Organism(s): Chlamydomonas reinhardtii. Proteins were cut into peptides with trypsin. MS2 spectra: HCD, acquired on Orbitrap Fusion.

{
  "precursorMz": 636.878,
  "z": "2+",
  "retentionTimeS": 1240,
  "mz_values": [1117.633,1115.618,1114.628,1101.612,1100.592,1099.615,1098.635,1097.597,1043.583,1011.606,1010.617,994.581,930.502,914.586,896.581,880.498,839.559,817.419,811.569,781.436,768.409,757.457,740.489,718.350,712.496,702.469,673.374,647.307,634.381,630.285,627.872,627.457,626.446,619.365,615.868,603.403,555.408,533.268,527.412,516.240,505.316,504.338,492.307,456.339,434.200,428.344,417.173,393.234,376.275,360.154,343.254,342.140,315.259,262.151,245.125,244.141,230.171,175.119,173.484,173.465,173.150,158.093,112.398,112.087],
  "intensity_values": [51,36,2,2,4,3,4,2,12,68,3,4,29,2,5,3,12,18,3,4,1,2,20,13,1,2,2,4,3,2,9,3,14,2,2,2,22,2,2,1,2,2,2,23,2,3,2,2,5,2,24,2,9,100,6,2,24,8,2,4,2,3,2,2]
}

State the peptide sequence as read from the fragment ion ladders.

The precursor at m/z 636.878 with charge 2+ has a neutral mass of 1271.741 Da.

y series (read from the C-terminus; start 19.018, water plus a proton):
y1 175.119: +156.101 = R
y2 262.151: +87.032 = S
y4 434.200: +172.049 = a gap (could be D + G, in either order)
y5 533.268: +99.068 = V
y6 647.307: +114.039 = N
y7 718.350: +71.043 = A
y8 817.419: +99.069 = V
y9 930.502: +113.083 = L/I
Last y ion to MH+: 342.25 = L/I with the terminal +229.16

b-ion series, N-terminus onward, starting at 1.007 (a proton):
b1 343.254: +342.247 = L/I with the terminal +229.16
b2 456.339: +113.085 = L/I
b3 555.408: +99.069 = V
b4 626.446: +71.038 = A
b5 740.489: +114.043 = N
b6 839.559: +99.070 = V
b7 896.581: +57.022 = G
b8 1011.606: +115.025 = D
b9 1098.635: +87.029 = S
(MH+ - H2O) less the final b ion: 156.10 = R

It matches [TMT6plex]-LLVANVGDSR, which is 1271.740 Da by calculation. Telling L from I takes more than these masses.

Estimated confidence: 99%
Peak annotations:
mz,ion
175.12,y_1
262.15,y_2
434.20,y_4
533.27,y_5
647.31,y_6
718.35,y_7
817.42,y_8
930.50,y_9
343.25,b_1
456.34,b_2
555.41,b_3
626.45,b_4
740.49,b_5
839.56,b_6
896.58,b_7
1011.61,b_8
1098.64,b_9
158.09,y_1-NH3
244.14,y_2-H2O
245.13,y_2-NH3
360.15,y_3-NH3
417.17,y_4-NH3
516.24,y_5-NH3
630.29,y_6-NH3
994.58,b_8-NH3
315.26,a_1
428.34,a_2
527.41,a_3
712.50,a_5
627.87,p-H2O++
112.09,immonium R-NH3
230.17,cleaved tag